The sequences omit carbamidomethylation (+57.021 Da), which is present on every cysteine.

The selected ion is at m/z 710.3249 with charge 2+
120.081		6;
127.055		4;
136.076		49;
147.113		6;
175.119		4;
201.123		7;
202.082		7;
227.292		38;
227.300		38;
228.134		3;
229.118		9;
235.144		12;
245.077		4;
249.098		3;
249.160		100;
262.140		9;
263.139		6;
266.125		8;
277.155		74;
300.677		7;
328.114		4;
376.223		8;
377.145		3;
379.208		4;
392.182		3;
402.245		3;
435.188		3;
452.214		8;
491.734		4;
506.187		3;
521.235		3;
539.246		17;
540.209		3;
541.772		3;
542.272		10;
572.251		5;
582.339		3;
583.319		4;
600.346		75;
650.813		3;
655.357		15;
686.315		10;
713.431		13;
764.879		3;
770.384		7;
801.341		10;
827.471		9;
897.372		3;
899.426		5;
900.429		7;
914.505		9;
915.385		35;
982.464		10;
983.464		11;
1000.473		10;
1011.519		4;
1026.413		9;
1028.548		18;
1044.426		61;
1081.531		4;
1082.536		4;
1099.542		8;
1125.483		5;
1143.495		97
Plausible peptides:
1. IYVENDFSW(kyn)DK, 90%
Formula: C65H90N14O22
Calculated mass: 1418.6354 Da
Precursor error: -0.1 ppm
Backbone bonds with an ion: 9 of 10
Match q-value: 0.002
From protein: Integrin alpha-IIb (ITGA2B, P08514)
Species: Homo sapiens
Measured neutral mass: 1418.635 Da
Assigned peaks:
a2	249.160
y9	1143.495
b2	277.155
y8	1044.426
Imm-Y	136.076
y7	915.385
y4	539.246
int(YV-CO)	235.144
y5	686.315
y6	801.341
int(VE)	229.118
y8-H2O	1026.413
y2	262.140
y3	452.214
b3	376.223
int(VE-CO)	201.123
int(YV)	263.139
y1	147.113
Imm-F	120.081
y9++	572.251
y9-H2O	1125.483
int(YVE)	392.182
int(ENDF)	506.187
y3-NH3	435.188
y4-H2O	521.235
y7-H2O	897.372
int(DFSW(kyn))	540.209
int(NDF)	377.145

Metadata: The analysed material came from Homo sapiens. Protease used: trypsin. Recorded with HCD fragmentation (instrument: Orbitrap Exploris 480).